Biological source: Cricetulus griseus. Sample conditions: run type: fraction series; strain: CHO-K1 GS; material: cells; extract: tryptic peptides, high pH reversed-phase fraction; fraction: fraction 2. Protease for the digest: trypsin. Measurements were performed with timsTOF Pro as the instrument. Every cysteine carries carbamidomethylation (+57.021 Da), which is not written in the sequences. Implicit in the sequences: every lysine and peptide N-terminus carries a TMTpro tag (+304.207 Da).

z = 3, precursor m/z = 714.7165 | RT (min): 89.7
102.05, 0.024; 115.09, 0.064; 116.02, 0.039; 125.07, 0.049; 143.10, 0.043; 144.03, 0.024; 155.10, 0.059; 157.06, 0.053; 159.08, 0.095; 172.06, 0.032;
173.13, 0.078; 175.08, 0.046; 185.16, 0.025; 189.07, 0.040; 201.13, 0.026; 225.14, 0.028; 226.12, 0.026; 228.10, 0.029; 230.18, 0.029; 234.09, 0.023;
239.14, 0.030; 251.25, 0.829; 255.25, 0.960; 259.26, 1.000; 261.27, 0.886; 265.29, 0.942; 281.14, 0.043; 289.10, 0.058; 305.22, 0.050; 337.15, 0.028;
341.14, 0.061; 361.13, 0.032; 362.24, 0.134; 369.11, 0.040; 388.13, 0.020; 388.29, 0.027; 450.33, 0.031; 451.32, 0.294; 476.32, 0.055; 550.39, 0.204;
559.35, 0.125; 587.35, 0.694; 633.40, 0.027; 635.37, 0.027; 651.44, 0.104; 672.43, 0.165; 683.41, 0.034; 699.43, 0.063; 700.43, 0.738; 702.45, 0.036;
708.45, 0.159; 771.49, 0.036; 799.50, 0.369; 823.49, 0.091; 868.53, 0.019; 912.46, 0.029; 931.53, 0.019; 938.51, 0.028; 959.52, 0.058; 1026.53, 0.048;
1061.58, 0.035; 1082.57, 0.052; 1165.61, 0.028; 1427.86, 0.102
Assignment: GPQLVCTGSDDGTVK, very high
Elemental formula: C78[13C]14H154N20[15N]4O31S; Calculated mass: 2141.1284 Da; Share of listed intensity explained: 34%; Cleavages seen: 12 of 14; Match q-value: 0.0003; Taxon: Cricetulus griseus; Stretches of unproven order: P2-Q3, G8-S9
Peak assignments: b4 = 700.43, b3 = 587.35, b5 = 799.50, y1 = 451.32, y2 = 550.39, a4 = 672.43, y4 = 708.45, b1 = 362.24, a3 = 559.35, y3 = 651.44, y5 = 823.49, b6 = 959.52, y8 = 1082.57, b4-NH3 = 683.41, int. TGSD = 361.13, y6 = 938.51, y9-H2O = 1165.61